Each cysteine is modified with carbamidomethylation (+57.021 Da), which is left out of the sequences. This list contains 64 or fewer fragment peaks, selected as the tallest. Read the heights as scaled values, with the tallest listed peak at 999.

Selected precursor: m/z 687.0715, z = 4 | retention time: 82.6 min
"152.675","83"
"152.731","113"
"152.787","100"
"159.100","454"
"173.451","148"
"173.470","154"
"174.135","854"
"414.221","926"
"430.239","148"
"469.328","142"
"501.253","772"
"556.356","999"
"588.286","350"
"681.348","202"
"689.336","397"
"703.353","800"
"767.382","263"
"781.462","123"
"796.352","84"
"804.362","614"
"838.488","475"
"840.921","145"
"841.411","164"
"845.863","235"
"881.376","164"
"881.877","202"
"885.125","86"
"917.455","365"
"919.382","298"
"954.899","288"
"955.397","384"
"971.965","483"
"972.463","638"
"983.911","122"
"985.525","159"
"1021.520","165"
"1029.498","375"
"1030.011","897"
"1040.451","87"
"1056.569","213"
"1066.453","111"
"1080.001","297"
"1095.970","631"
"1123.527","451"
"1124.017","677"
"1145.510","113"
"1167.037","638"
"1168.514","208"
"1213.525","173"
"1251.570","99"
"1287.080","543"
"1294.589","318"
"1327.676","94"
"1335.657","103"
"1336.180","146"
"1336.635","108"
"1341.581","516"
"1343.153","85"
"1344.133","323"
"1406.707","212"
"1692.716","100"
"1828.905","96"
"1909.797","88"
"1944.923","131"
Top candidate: RVPVSQPGM(+15.99)ADPHQFFDDTSSAPSR
How sure: 99%
PTMs: oxidation on M9
Monoisotopic mass: 2744.2613 Da
Precursor mass error: -1.6 ppm
From protein: Protein YIF1B (Yif1b, Q9CX30)
Species: Mus musculus
Stretches of unproven order: V2-V4, Q6-P7, D11-H13, A22-S24
Fragment matches: 159.100: z1+, 174.135: c1+, 414.221: z4+, 430.239: y4+, 469.328: c4+, 501.253: z5+, 556.356: c5+, 588.286: z6+, 689.336: z7+, 703.353: c13++, 767.382: c14++, 781.462: c7+, 804.362: z8+, 838.488: c8+, 840.921: c15++, 845.863: z15++, 881.376: z16++, 881.877: z16++ M+1, 919.382: z9+, 954.899: z17++, 955.397: z17++ M+1, 971.965: c17++, 972.463: c17++ M+1, 985.525: c9+, 1056.569: c10+, 1066.453: z10+, 1080.001: c19++, 1095.970: z20++, 1123.527: c20++, 1167.037: c21++, 1213.525: z11+, 1287.080: z24++, 1294.589: c24++, 1341.581: z12+, 1909.797: z17+H+

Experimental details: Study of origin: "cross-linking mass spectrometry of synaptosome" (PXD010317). In terms of species, the sample is from Mus musculus. Sample details: run type: fraction series; strain: C57BL/6; material: hippocampus; extract: synaptosome fraction; treatment: DSSO cross-linking; fraction: SCX fraction 17. Protein cleavage by trypsin. For these measurements the instrument was LTQ Orbitrap Elite and fragmentation was done by ETD.